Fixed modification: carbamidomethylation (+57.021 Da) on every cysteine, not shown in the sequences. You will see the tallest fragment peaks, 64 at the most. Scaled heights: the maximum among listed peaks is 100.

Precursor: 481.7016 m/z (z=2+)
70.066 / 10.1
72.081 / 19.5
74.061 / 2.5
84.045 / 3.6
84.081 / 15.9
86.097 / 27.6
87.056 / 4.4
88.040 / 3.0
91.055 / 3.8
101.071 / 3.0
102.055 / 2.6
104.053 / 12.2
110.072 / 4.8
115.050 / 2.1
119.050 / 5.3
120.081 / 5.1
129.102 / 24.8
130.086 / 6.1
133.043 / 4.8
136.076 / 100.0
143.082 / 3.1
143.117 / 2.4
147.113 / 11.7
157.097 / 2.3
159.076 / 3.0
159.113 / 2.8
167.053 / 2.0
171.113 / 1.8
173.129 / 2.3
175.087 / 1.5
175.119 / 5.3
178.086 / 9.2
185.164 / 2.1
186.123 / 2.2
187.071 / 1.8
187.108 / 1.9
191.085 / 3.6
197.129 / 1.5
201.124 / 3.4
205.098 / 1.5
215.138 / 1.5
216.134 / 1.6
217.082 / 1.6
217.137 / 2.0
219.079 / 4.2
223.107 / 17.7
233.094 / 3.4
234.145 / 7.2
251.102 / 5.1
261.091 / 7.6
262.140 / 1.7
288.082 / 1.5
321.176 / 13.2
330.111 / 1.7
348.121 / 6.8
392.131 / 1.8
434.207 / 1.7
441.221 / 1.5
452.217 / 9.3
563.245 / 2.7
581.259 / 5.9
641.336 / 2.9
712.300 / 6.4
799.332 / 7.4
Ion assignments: 84.045 immonium E-H2O, 84.081 immonium K-NH3, 102.055 immonium E, 104.053 immonium M, 129.102 y1-H2O, 130.086 y1-NH3, 136.076 immonium Y, 147.113 y1, 191.085 int SM-CO, 216.134 y2-H2O, 219.079 int SM, 223.107 a2, 233.094 b2-H2O, 234.145 y2, 251.102 b2, 261.091 int ME, 321.176 y3, 330.111 int SME-H2O, 348.121 int SME, 392.131 int MEM, 434.207 y4-H2O, 452.217 y4, 563.245 y5-H2O, 581.259 y5, 712.300 y6, 799.332 y7
Proposed sequence: YSMEMSSK
Confidence: almost certain, 99%
Calculated mass: 961.3885 Da | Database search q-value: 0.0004 | Residues the ladder does not order: none

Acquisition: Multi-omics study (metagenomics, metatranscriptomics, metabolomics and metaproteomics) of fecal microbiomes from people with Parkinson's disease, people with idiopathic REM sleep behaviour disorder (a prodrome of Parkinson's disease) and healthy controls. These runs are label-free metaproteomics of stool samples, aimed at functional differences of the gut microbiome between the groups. Conditions of this sample: organism: human gut metagenome; material: feces. Digestion: trypsin. The mass spectrometer was Q Exactive HF.